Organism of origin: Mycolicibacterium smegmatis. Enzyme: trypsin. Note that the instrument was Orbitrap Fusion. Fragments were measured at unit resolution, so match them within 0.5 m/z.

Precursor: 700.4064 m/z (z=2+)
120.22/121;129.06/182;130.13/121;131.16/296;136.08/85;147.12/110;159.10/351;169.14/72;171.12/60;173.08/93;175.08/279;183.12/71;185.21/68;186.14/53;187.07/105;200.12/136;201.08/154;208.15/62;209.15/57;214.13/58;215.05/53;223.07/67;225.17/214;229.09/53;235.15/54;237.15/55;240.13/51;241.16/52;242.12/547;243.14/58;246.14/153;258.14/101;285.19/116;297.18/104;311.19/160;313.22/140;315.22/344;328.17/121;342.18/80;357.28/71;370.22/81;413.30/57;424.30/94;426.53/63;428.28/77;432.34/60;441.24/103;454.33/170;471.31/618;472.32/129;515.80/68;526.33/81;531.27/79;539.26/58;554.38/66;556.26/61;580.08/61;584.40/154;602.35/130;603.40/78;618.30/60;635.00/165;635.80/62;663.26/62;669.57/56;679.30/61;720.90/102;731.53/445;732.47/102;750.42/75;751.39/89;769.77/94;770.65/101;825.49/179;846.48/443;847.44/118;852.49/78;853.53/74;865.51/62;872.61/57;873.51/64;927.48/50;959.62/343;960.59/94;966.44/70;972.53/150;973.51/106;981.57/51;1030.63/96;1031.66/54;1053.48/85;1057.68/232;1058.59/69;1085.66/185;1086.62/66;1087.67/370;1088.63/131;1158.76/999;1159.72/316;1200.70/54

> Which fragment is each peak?
Imm-F 120.22, y1 175.08, a2 214.13, b2-NH3 225.17, b2 242.12, a3 or y2-H2O 285.19, b3 313.22, a4 342.18, y3-NH3 357.28, b4 370.22, a5 413.30, b5 441.24, y4-NH3 454.33, y4 471.31, y4 M+1 472.32, y9++ 515.80, a6 526.33, b6 554.38, y5 584.40, y6 731.53, y6 M+1 732.47, y7 846.48, y7 M+1 847.44, y8 959.62, y8 M+1 960.59, y9 1030.63, y9 M+1 1031.66, y10 1087.67, y10 M+1 1088.63, y11 1158.76, y11 M+1 1159.72

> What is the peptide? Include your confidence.
IQAGALDFIPAKR (confidence 99%)

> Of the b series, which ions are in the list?
b2, b3, b4, b5 and b6.

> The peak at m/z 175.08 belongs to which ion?
m/z 175.08 = y1; the last residue (R), charge 1+.